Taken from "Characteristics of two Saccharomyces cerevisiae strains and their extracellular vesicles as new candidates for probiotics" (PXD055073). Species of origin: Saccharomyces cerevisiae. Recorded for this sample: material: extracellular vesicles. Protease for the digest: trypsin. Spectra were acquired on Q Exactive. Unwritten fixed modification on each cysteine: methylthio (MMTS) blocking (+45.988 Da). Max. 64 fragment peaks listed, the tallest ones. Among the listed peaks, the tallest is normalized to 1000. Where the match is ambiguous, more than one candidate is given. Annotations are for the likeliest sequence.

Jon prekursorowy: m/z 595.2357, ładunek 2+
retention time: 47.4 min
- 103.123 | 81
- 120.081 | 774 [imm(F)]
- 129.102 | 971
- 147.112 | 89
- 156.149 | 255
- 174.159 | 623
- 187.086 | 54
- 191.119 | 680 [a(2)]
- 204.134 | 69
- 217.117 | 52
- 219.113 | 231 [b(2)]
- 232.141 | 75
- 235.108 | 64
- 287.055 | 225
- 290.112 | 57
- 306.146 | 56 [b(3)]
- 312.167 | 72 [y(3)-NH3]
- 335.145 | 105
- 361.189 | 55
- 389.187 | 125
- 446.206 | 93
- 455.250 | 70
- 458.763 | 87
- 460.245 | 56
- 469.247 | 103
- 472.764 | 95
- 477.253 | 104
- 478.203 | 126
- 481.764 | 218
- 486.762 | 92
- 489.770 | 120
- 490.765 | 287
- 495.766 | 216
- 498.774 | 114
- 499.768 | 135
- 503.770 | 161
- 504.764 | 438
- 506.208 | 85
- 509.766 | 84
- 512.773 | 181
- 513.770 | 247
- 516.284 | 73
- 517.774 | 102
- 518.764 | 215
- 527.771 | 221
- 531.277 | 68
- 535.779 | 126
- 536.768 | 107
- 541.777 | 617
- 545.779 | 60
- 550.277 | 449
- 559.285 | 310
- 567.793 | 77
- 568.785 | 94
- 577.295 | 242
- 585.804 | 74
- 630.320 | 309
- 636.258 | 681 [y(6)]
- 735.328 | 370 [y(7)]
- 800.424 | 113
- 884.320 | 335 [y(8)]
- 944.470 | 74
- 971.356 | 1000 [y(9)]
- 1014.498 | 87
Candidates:
1) AFSCVSACGPR	moderate
Neutral mass: 1188.457 Da